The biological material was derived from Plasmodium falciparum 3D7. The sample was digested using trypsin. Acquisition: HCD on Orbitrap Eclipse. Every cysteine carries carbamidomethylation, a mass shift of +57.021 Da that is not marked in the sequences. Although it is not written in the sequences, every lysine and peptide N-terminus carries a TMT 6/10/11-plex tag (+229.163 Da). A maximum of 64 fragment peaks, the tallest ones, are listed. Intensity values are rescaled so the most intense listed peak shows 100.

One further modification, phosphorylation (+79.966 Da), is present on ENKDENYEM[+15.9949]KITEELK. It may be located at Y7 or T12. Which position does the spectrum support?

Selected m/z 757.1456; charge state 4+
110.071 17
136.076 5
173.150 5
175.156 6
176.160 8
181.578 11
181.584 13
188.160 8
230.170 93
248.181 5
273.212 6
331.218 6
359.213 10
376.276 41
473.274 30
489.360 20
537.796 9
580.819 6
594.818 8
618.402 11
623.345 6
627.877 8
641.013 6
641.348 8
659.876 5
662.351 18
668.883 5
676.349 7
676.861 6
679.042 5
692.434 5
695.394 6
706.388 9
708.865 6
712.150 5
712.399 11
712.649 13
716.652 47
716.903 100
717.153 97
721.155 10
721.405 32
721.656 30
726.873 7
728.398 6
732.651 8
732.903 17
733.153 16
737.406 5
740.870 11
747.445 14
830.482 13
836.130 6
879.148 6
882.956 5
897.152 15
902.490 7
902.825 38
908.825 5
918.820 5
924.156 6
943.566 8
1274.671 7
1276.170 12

The modification lies on T12, hence ENKDENYEM[+15.9949]KIT[+79.9663]EELK. Supporting ion data: b10+++ at 662.351, b7++ at 676.349 and b8++ at 740.870. Fit: T12, not Y7.

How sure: high
Peak labels:
136.076 Y immonium
230.170 cleaved tag
331.218 a1
359.213 b1
376.276 y1
473.274 b4++
489.360 y2
537.796 b5++
594.818 b6++
618.402 y3
662.351 b10+++
676.349 b7++
732.651 precursor-H3PO4++++
732.903 precursor-H3PO4++++ isotope
733.153 precursor-H3PO4++++ 2nd isotope
740.870 b8++
747.445 y4
830.482 y5-H3PO4
943.566 y6-H3PO4